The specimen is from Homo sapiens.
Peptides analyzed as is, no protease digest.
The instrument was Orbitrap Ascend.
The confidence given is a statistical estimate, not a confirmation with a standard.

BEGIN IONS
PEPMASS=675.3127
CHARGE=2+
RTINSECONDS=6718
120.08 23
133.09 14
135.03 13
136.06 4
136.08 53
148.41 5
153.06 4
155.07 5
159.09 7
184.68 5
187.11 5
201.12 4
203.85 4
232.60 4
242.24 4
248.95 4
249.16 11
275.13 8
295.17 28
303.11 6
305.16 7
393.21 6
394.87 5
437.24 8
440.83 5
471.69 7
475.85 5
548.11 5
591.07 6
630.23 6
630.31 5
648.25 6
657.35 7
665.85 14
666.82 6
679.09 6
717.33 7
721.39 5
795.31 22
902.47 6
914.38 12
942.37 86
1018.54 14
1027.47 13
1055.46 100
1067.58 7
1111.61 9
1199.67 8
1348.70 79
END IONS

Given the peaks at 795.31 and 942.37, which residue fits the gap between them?
A residue mass of 147.07, that of phenylalanine (F), matches the observed gap of 147.06.

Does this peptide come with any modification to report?
None.

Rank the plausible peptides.
HHEEDFFLYI
Conf.: confident, 99%
Not ruled out: nothing close

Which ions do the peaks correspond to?
120.08 = immonium F; 136.08 = immonium Y; 275.13 = b2; 295.17 = y2; 471.69 = b7++; 630.23 = b5-H2O; 648.25 = b5; 795.31 = b6; 914.38 = a7; 942.37 = b7; 1027.47 = a8; 1055.46 = b8

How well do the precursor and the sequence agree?
The error is +1.5 ppm, given a calculated m/z of 675.3117.